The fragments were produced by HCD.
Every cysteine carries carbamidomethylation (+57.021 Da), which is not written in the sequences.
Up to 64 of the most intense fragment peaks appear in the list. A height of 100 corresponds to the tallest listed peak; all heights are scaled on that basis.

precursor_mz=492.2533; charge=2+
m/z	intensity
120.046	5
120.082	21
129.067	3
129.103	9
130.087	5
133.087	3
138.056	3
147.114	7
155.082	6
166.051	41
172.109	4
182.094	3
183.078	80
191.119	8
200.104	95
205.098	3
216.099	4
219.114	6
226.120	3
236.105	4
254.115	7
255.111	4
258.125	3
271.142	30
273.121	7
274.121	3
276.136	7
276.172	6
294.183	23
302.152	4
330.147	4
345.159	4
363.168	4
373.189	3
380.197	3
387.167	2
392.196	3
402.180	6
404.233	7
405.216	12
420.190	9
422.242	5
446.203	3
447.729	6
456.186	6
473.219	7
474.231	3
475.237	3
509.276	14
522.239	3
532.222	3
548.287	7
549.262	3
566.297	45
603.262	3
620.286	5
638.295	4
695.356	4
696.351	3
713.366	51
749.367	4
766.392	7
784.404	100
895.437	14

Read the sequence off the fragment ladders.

Precursor m/z = 492.2533, charge = 2+, neutral mass = 982.492 Da.

y ladder, read from the C-terminal end, beginning with water plus a proton (19.018):
y1 147.114: +128.096 = K
y2 294.183: +147.069 = F
y3 422.242: +128.059 = Q
y4 509.276: +87.034 = S
y5 566.297: +57.021 = G
y6 713.366: +147.069 = F
y7 784.404: +71.038 = A
Step from the last y ion to MH+: 199.10 = a gap that may be A + Q (this step gives no order)

The b series is read from the N-terminus and starts from a proton (1.007):
b2 200.104: +199.097 = a gap that may be A + Q (this step gives no order)
b3 271.142: +71.038 = A
b5 475.237: +204.095 = a gap that may be F + G (this step gives no order)

What the steps support is {199.097}AFGSQFK; they leave the rest open.

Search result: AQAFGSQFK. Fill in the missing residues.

199.097 = AQ (calculated 199.096)
Calculated mass 982.487 Da; observed 982.492 Da.

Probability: 0.99
Peaks accounted for: 120.082 imm. F, 129.103 y1-H2O, 130.087 y1-NH3, 147.114 y1, 172.109 a2, 182.094 b2-H2O, 183.078 b2-NH3, 191.119 int(AF-CO), 200.104 b2, 205.098 int(FG), 216.099 int(SQ), 219.114 int(AF), 254.115 b3-NH3, 255.111 int(GSQ-H2O), 271.142 b3, 273.121 int(GSQ), 276.136 int(QF), 276.172 y2-H2O, 294.183 y2, 345.159 int(SQF-H2O), 363.168 int(SQF), 404.233 y3-H2O, 405.216 y3-NH3, 420.190 int(FGSQ), 422.242 y3, 447.729 y8-H2O^2, 475.237 b5, 509.276 y4, 548.287 y5-H2O, 566.297 y5, 695.356 y6-H2O, 713.366 y6, 766.392 y7-H2O, 784.404 y7, 895.437 y8-NH3